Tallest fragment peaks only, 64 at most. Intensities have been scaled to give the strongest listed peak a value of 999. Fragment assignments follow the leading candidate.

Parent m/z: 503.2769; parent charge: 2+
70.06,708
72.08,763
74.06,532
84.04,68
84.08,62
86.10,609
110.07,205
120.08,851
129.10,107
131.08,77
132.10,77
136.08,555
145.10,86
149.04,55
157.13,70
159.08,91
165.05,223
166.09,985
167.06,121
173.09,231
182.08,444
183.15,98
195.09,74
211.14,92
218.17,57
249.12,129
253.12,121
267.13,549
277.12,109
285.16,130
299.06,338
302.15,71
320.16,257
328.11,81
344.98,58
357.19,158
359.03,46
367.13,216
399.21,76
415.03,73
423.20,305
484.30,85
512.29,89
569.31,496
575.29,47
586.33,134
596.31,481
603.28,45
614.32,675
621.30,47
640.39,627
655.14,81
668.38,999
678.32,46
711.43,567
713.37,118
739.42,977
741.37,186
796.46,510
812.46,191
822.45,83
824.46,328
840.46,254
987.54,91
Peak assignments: 72.08: imm. V, 74.06: imm. T, 84.04: imm. Q-NH3, 86.10: imm. L/I, 120.08: imm. F, 145.10: internal AT-CO, 166.09: y1, 173.09: internal AT, 249.12: y2-H2O, 267.13: y2, 320.16: y3-H2O, 399.21: b3, 484.30: a4, 512.29: b4, 569.31: b5, 640.39: a6, 668.38: b6, 711.43: a7, 739.42: b7, 822.45: b8-H2O, 840.46: b8
Best hit: RQNIGVATF (0.99)
PTMs: none | Molecular formula: C44H72N14O13 | Calculated monoisotopic mass: 1004.5403 Da | Share of listed intensity explained: 54% | Cleavages seen: 6 of 8

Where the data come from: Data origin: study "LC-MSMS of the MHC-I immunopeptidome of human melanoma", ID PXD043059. organism=Homo sapiens. Sample details: extract: MHC class I immunoprecipitated peptides. No digest: the peptides were measured without adding a protease. The instrument used was orbitrap.